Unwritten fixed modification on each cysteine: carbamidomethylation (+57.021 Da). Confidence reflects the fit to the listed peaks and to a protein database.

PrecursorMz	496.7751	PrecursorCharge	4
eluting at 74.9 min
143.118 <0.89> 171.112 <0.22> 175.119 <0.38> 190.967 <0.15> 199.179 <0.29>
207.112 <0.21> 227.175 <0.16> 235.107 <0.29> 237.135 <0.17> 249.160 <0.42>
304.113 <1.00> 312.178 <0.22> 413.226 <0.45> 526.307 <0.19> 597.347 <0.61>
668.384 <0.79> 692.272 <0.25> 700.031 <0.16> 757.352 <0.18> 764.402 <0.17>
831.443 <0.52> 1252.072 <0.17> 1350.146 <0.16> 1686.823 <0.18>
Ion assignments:
  175.119 y1 +R
  312.178 y2 +H
  413.226 y3 +T
  526.307 y4 +L
  597.347 y5 +A
  668.384 y6 +A
  831.443 y7 +Y
  171.112 b2 +GL
  764.402 b8
  143.118 a2
  199.179 internal-LL-CO
  207.112 internal-YA-CO
  227.175 internal-LL
  235.107 internal-YA
  237.135 internal-VH
Peptide call: GLVHTQAGYLLYAALTHR
Est. probability: 99%
Formula: C91H142N26O24
Theoretical neutral mass: 1983.0690 Da
Intensity explained: 68%
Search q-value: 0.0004

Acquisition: Source organism: Bos taurus. Experimental condition: material: anterior pituitary; treatment: high plane of nutrition; time: 21 weeks of age. Enzyme: trypsin. Measured on Q Exactive HF (HCD).